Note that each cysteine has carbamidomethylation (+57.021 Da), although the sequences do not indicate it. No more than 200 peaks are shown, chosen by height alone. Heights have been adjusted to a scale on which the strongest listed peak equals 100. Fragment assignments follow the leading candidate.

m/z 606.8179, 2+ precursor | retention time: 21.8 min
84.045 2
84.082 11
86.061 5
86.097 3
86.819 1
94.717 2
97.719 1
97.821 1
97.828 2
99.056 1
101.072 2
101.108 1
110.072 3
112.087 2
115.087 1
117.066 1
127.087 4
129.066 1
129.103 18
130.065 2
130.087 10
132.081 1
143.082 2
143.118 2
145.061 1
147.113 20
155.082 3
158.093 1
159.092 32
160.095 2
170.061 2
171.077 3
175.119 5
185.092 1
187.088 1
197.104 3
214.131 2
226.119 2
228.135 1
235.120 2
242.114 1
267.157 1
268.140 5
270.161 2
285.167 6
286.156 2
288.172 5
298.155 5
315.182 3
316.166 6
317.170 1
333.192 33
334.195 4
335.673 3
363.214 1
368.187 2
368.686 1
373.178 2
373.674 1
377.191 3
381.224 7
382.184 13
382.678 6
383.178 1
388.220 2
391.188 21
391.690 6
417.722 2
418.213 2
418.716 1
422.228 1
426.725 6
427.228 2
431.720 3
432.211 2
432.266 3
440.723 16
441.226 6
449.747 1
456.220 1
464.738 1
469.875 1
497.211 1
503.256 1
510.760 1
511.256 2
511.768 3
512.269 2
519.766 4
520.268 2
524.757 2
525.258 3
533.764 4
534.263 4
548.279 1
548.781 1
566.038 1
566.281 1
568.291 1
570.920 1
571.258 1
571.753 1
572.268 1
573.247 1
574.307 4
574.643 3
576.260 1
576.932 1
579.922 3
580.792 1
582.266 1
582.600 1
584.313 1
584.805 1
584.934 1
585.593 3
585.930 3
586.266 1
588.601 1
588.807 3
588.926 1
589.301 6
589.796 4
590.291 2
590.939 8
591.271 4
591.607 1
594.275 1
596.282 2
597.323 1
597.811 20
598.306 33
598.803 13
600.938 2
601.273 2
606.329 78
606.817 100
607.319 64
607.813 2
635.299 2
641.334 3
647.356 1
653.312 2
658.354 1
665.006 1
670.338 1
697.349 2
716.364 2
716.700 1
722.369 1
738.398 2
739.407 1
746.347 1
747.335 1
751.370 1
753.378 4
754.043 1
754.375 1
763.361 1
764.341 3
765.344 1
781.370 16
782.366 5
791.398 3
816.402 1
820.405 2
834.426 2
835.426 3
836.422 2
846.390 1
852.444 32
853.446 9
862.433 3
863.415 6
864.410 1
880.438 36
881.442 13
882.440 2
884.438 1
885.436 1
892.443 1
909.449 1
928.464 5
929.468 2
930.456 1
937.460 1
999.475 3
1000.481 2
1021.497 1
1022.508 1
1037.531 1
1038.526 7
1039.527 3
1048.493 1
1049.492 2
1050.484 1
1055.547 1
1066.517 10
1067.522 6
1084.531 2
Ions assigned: y1 (147.113); y2 (333.192); y5 (647.356); y7 (791.398); y8 (928.464); y8++ (464.738); b2 (285.167); b3 (422.228); b5 (566.281); b6 (653.312); b7 (781.370); b7++ (391.188); b8 (880.438); b8++ (440.723); b9 (1066.517); b9++ (533.764); y1-H2O (129.103); y1-NH3 (130.087); y2-H2O (315.182); y2-NH3 (316.166); y8-NH3++ (456.220); b2-H2O (267.157); b2-NH3 (268.140); b6-H2O (635.299); b7-H2O (763.361); b7-NH3 (764.341); b7-H2O++ (382.184); b7-NH3++ (382.678); b8-H2O (862.433); b8-NH3 (863.415); b8-H2O++ (431.720); b8-NH3++ (432.211); b9-NH3 (1049.492); b9-H2O++ (524.757); a1 (101.072); a7 (753.378); a8 (852.444); a9 (1038.526); parent-H2O++ (597.811); parent-NH3++ (598.306); parent++ (606.817); int(GS-CO) (117.066); int(GS) (145.061); int(QV) (228.135); int(VW) (286.156); imm(Q-NH3) (84.045); imm(K-NH3) (84.082); imm(K) (101.108); imm(H) (110.072); imm(R-NH3) (112.087); imm(W) (159.092); imm(W) 13C (160.095); y2-NH3 13C (317.170); y2 13C (334.195); b7-NH3++ 13C (383.178); b7++ 13C (391.690); b8++ 13C (441.226); b9-H2O++ 13C (525.258); b9++ 13C (534.263); parent-NH3++ 13C (598.803); parent++ 13C (607.319); b7-NH3 13C (765.344); b7 13C (782.366); a8 13C (853.446); b8 13C (881.442); b8 13C2 (882.440); y8 13C (929.468); a9 13C (1039.527); b9 13C (1067.522)
Candidates:
#1 QRHGSSQVWK (confident, 99%)
Modified residues: none | Chemical formula: C52H81N19O15 | Calculated mass: 1211.6160 Da | Share of listed intensity explained: 67% | Bonds covered: 7 of 9 | From protein: Filaggrin-2 (FLG2, Q5D862) | Residues: 2336-2345 | Order taken from the database: Q1-R2, G4-S5

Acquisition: The sample was obtained from Homo sapiens. Sample conditions: material: healthy skin; clinical group: healthy volunteer. The protease used was trypsin. Instrument: Q Exactive, HCD.